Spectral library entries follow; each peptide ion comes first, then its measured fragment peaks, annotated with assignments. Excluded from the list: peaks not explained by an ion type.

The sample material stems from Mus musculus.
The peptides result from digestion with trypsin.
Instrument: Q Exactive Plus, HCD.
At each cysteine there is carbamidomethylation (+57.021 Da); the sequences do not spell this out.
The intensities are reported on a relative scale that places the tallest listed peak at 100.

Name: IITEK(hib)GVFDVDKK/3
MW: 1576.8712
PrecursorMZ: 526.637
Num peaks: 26
120.081 45 imm F
129.103 40 y1-H2O
130.087 7 y1-NH3
147.114 14 y1
199.181 100 a2
203.104 31 int. TE-CO
227.176 20 b2
231.098 15 int. TE
244.130 17 int. DK
257.198 7 y2-H2O
263.104 13 int. FD
272.161 10 int. K(hib)G
275.209 43 y2
371.231 14 int. K(hib)GV
390.236 21 y3
419.193 7 int. GVFD
445.231 15 int. TEK(hib)
477.199 9 int. FDVD
489.306 20 y4
502.254 9 int. TEK(hib)G
561.317 19 y9^2+
604.334 22 y5
676.363 9 y11^2+
751.403 34 y6
850.474 7 y7
907.494 38 y8
Probability: 90%

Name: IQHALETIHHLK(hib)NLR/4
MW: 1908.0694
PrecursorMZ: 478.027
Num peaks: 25
110.072 100 imm H
175.119 15 y1
181.109 8 int. HA-CO
209.103 16 int. HA
223.156 7 int. IH-CO
251.151 9 int. IH
266.125 6 int. QH
275.126 8 int. HH
288.203 8 y2
379.209 17 b3
402.247 12 y3
422.255 6 a4
433.765 36 y6^2+
450.247 11 b4
502.295 39 y7^2+
609.361 9 y9^2+
616.379 28 y4
664.876 8 y10-H2O^2+
665.374 12 y10-NH3^2+
673.884 10 y10^2+
729.465 53 y5
765.945 12 y12^2+
766.444 15 y12^2+ isotope
866.524 62 y6
1003.583 23 y7
Probability: 90%

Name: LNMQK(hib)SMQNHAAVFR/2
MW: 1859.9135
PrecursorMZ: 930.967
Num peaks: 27
101.071 6 imm Q
104.053 10 imm M
110.071 8 imm H
175.119 25 y1
211.109 11 b2-NH3
228.135 64 b2
260.107 13 int. MQ
322.188 22 y2
359.176 18 b3
374.151 10 int. NMQ
421.254 14 y3
474.237 6 int. MQK(hib)
487.233 8 b4
492.294 24 y4
563.334 25 y5
700.391 25 y6
742.879 7 y12-H2O^2+
743.367 11 y12-NH3^2+
814.433 32 y7
925.465 9 y8-NH3
942.490 29 y8
1073.530 29 y9
1142.550 7 y10-H2O
1143.537 13 b9-H2O
1160.566 100 y10
1374.698 41 y11
1485.729 8 y12-NH3
Probability: 90%

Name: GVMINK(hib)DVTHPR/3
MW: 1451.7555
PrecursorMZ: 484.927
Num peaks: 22
104.053 35 imm M
110.072 10 imm H
129.103 100 a2
157.098 17 b2
175.119 13 y1
217.137 51 int. MI-CO
245.133 7 int. MI
255.145 6 y2-NH3
272.172 52 y2
288.138 6 b3
329.183 13 int. NK(hib)
409.231 18 y3
444.211 9 int. NK(hib)D
469.758 8 y7^2+
510.279 30 y4
526.779 14 y8^2+
583.322 6 y9^2+
609.349 29 y5
724.377 56 y6
938.512 19 y7
1035.526 7 y8-NH3
1052.552 30 y8
Probability: 90%

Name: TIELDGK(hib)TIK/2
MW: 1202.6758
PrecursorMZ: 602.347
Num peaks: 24
129.103 3 y1-H2O
130.086 2 y1-NH3
147.113 4 y1
187.145 100 a2
197.129 4 b2-H2O
215.140 27 b2
243.135 3 int. IE
260.197 3 y2
316.188 1 a3
344.182 7 b3
355.197 1 int. GK(hib)T-H2O
361.245 7 y3
373.209 1 int. GK(hib)T
387.188 4 int. DGK(hib)
488.237 3 int. DGK(hib)T
575.379 3 y4
632.400 10 y5
729.416 2 y6-H2O
730.398 2 y6-NH3
747.427 29 y6
842.503 1 y7-H2O
860.512 15 y7
971.543 8 y8-H2O
989.555 24 y8
Probability: 90%